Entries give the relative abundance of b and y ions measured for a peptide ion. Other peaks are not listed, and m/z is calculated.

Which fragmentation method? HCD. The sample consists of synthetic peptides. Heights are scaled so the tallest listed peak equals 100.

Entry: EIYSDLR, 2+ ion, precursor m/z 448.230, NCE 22
175.119 5 y(1)+
243.134 15 b(2)+
245.635 1 y(4)++
288.203 37 y(2)+
327.166 74 y(5)++
383.708 2 y(6)++
403.230 25 y(3)+
406.197 1 b(3)+
490.262 83 y(4)+
608.256 1 b(5)+
653.325 100 y(5)+
766.409 1 y(6)+

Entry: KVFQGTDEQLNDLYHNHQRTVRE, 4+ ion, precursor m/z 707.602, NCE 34
148.060 26 y(1)+
228.171 13 b(2)+
375.239 13 b(3)+
388.701 3 b(7)++
392.871 8 y(9)+++
394.722 4 y(6)++
403.230 5 y(3)+
447.225 6 y(10)+++
453.222 8 b(8)++
463.252 24 y(7)++
484.920 9 y(11)+++
503.298 9 b(4)+
504.278 6 y(4)+
517.251 6 b(9)++
520.273 15 y(8)++
523.262 4 y(12)+++
560.319 4 b(5)+
561.277 12 y(13)+++
588.803 53 y(9)++
598.971 6 y(14)+++
661.367 9 b(6)+
670.334 72 y(10)++
688.328 4 b(12)++
723.343 3 b(18)+++
726.876 72 y(11)++
776.394 44 b(7)+
784.390 54 y(12)++
841.411 100 y(13)++
897.953 46 y(14)++
905.436 24 b(8)+
925.496 9 y(7)+
961.983 8 y(15)++
1026.504 8 y(16)++
1033.495 23 b(9)+
1134.541 4 y(18)++
1163.052 8 y(19)++

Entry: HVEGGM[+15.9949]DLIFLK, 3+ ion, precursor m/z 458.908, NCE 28
147.113 30 y(1)+
237.135 13 b(2)+
240.614 1 b(5)++
260.197 31 y(2)+
260.678 1 y(4)++
314.131 24 b(6)++
366.177 6 b(3)+
371.645 20 b(7)++
407.265 47 y(3)+
423.199 6 b(4)+
428.187 5 b(8)++
480.220 100 b(5)+
520.349 84 y(4)+
627.255 14 b(6)+
633.433 17 y(5)+
742.282 83 b(7)+
748.460 43 y(6)+
855.367 13 b(8)+
968.451 4 b(9)+
1115.519 2 b(10)+

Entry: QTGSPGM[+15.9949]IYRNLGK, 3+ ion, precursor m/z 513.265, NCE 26
147.113 6 y(1)+
204.134 3 y(2)+
230.114 3 b(2)+
375.716 1 y(6)++
432.259 1 y(7)++
505.776 2 y(8)++
534.287 8 y(9)++
582.813 100 y(10)++
626.329 5 y(11)++
654.840 33 y(12)++
696.340 4 b(13)++
705.364 10 y(13)++
750.426 5 y(6)+
863.510 3 y(7)+

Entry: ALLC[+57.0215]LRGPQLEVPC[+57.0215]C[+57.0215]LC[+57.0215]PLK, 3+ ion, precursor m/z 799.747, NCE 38
147.113 44 y(1)+
185.128 85 b(2)+
260.197 14 y(2)+
298.213 24 b(3)+
357.250 65 y(3)+
458.243 7 b(4)+
505.284 23 b(9)++
517.280 53 y(4)+
524.243 28 y(8)++
561.826 9 b(10)++
630.364 11 y(5)+
727.428 22 b(6)+
784.450 15 b(7)+
790.395 31 y(6)+
950.426 25 y(7)+
1009.561 44 b(9)+
1047.478 100 y(8)+
1050.515 9 y(17)++
1251.688 62 b(11)+
1350.756 8 b(12)+

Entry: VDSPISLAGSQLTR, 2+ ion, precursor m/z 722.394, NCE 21
215.103 16 b(2)+
302.135 13 b(3)+
512.271 16 b(5)+
571.830 100 y(11)++
615.346 57 y(12)++
661.363 70 y(6)+
732.400 75 y(7)+
783.425 16 b(8)+
845.484 14 y(8)+
932.516 59 y(9)+

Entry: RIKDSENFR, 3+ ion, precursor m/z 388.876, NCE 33
175.119 71 y(1)+
257.161 35 b(4)++
270.192 46 b(2)+
300.677 9 b(5)++
322.187 53 y(2)+
365.198 2 b(6)++
398.287 26 b(3)+
436.230 100 y(3)+
504.759 2 y(8)++
513.314 29 b(4)+
565.273 38 y(4)+
600.346 7 b(5)+
652.305 41 y(5)+
729.389 5 b(6)+
767.332 16 y(6)+
895.427 3 y(7)+

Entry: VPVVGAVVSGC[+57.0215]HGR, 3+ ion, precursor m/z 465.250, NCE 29
175.119 40 y(1)+
197.128 65 b(2)+
265.119 9 y(4)++
296.197 16 b(3)+
337.145 24 y(6)++
386.680 23 y(7)++
395.265 10 b(4)+
436.214 11 y(8)++
500.243 59 y(10)++
523.324 24 b(6)+
549.777 100 y(11)++
586.251 38 y(5)+
599.311 81 y(12)++
622.392 17 b(7)+
647.838 42 y(13)++
673.283 47 y(6)+
772.352 32 y(7)+
871.420 13 y(8)+
999.479 18 y(10)+